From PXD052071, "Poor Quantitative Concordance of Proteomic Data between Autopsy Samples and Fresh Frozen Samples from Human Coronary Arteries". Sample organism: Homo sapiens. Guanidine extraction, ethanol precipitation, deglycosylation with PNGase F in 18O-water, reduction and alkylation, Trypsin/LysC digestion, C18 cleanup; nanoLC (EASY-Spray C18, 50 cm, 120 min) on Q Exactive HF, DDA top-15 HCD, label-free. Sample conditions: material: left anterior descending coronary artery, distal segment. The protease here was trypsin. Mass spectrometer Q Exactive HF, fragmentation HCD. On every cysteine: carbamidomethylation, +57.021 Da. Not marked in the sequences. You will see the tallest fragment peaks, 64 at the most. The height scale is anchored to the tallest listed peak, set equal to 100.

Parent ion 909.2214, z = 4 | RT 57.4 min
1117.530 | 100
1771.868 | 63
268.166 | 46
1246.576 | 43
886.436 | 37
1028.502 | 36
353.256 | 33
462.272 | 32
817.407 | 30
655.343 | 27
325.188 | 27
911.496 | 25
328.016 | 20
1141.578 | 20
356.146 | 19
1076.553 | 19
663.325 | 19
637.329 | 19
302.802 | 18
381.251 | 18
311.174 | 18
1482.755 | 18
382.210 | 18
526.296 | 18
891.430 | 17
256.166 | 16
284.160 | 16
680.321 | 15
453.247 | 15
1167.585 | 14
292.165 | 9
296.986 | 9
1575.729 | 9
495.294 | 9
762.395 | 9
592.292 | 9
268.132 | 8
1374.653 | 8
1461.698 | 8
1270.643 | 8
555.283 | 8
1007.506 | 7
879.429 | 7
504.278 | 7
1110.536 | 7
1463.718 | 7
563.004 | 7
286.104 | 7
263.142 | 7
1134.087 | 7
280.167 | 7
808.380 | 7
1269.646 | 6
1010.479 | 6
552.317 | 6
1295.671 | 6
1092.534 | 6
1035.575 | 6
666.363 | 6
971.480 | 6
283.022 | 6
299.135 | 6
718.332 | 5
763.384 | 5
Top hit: VYKAPEEPNIQVNPLGIPVNSKEPEEVATCVGR (prob. 0.99)
Modifications: only the fixed ones
Chemical formula: C159H257N43O52S
Calculated monoisotopic mass: 3632.8508 Da
Error: +1.6 ppm
Intensity explained: 71%
Measured neutral mass: 3632.856 Da
Peak labels: 263.142 [b2] | 268.166 [PLG internal] | 280.167 [b5++] | 292.165 [YK internal] | 311.174 [VNP internal] | 325.188 [PNI internal] | 356.146 [PEE internal] | 381.251 [PLGI internal] | 382.210 [NPLG internal] | 453.247 [PNIQ internal] | 462.272 [b4] | 526.296 [PVNSK internal] | 552.317 [PNIQV internal] | 592.292 [y5] | 655.343 [PVNSKE internal] | 663.325 [y6] | 680.321 [PEEPNI internal] | 762.395 [y7] | 817.407 [b7] | 886.436 [y16++] | 891.430 [y8] | 971.480 [y18++] | 1010.479 [b9-H2O] | 1028.502 [b9] | 1076.553 [y20++] | 1117.530 [y10] | 1141.578 [b10] | 1246.576 [y11] | 1269.646 [b11] | 1270.643 [b11 iso1] | 1374.653 [y12] | 1461.698 [y13] | 1482.755 [b13] | 1575.729 [y14] | 1771.868 [y16]